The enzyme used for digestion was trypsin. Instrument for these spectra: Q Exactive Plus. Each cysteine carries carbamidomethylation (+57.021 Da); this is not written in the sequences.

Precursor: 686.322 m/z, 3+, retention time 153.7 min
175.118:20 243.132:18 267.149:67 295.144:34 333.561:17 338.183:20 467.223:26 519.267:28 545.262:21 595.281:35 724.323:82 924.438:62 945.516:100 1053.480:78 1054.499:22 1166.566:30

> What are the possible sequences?
1) TSEQVCSVLESLEQEYR (0.99)

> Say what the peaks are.
175.118 = y1; 243.132 = internal LE; 338.183 = y2; 467.223 = y3; 595.281 = y4; 724.323 = y5; 924.438 = y7; 1053.480 = y8; 1166.566 = y9